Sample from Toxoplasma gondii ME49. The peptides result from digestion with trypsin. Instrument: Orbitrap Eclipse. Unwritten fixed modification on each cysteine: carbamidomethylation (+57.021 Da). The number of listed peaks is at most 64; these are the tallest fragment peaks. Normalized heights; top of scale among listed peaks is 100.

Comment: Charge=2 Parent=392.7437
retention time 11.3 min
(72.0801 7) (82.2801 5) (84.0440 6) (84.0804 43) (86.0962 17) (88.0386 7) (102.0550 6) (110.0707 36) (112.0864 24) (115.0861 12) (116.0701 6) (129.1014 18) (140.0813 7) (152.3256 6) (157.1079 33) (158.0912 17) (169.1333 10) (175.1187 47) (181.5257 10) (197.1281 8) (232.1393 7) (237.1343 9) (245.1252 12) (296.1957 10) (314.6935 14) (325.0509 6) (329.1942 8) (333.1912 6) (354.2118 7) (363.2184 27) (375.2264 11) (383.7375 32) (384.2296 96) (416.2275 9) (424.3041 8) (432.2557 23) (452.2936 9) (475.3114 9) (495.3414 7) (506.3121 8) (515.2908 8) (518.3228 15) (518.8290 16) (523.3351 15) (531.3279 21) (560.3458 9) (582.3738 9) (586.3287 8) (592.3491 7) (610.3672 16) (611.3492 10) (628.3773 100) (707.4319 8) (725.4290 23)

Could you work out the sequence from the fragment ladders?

Given a precursor m/z of 392.7437 and a charge of 2+, the neutral mass equals 783.473 Da.

For the y series, read from the C-terminus and start from water plus a proton (19.018):
y1 175.1187: +156.1009 = R
y3 333.1912: +158.0725 = a gap consistent with A + S, or G + T
y4 432.2557: +99.0645 = V
y5 531.3279: +99.0722 = V
y6 628.3773: +97.0494 = P
Last y ion to MH+: 156.10 = R

b ladder, read from the N-terminal end, beginning with a proton (1.007):
b? 452.2936: +451.2863 = a gap that this step does not resolve
b? 523.3351: +71.0415 = A
b? 610.3672: +87.0321 = S
Delta (MH+ - H2O - last b): 156.10 = R

The spectrum matches RPVVASR, whose calculated mass is 783.472 Da.

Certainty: 99%
Fragment annotation: imm(V) = 72.0801, imm(R-NH3) = 112.0864, y1-H2O = 157.1079, y1-NH3 = 158.0912, int(PV-CO) = 169.1333, y1 = 175.1187, int(PV) = 197.1281, b2-NH3 = 237.1343, y2-NH3 = 245.1252, int(PVV) = 296.1957, y6++ = 314.6935, y3 = 333.1912, prec-H2O++ = 383.7375, prec-NH3++ = 384.2296, a4 = 424.3041, y4 = 432.2557, b4 = 452.2936, a5 = 495.3414, b5-NH3 = 506.3121, b5 = 523.3351, y5 = 531.3279, a6 = 582.3738, b6-H2O = 592.3491, b6 = 610.3672, y6-NH3 = 611.3492, y6 = 628.3773